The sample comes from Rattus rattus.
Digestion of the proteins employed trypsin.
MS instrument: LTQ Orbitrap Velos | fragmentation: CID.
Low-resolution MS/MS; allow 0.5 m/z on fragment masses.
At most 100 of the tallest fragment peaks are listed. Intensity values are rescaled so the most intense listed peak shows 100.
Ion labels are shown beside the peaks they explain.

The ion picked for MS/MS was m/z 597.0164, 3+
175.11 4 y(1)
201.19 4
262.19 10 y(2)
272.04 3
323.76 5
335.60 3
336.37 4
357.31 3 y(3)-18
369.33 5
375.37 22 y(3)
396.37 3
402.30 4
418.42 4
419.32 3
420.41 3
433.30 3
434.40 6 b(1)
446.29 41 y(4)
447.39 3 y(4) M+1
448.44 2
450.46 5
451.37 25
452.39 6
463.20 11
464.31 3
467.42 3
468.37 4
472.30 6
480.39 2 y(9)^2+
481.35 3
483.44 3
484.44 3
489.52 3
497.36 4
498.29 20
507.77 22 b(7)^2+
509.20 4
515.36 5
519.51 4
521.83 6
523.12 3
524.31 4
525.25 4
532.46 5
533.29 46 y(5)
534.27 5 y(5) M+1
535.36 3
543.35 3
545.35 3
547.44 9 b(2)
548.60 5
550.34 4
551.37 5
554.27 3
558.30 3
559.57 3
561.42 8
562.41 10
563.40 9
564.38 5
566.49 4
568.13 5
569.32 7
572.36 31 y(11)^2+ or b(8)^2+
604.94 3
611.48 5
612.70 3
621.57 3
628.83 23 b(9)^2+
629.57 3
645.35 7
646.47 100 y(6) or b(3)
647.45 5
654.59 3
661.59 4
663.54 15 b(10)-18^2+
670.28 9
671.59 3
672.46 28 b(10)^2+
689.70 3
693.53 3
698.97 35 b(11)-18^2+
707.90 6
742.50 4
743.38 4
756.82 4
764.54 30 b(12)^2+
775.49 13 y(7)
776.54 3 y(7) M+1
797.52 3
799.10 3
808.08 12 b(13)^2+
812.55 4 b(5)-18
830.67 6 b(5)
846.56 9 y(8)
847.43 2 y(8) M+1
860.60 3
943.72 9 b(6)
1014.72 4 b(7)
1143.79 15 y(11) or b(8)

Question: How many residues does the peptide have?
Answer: 14 residues in total.

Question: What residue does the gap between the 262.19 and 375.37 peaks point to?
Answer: The separation is 113.18, consistent with leucine or isoleucine (L/I) at residue mass 113.08.

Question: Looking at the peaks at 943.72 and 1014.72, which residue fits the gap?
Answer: Gap of 71.00 observed, consistent with residue mass 71.04 for alanine (A).

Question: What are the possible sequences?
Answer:
* [iTRAQ8plex]-ELVPSLAEISALSR (almost certain)

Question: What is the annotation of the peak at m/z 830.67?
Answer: m/z 830.67 corresponds to b(5), i.e. the first 5 residues (ELVPS), charge 1+.

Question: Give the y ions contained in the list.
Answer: y1, y2, y3, y4, y5, y7, y8 and y9.

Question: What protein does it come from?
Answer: Pleckstrin homology domain-containing family H member 3 (Plekhh3, Q3B7L1, Rattus norvegicus), residues 387 to 400.

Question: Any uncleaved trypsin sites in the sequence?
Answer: There are none.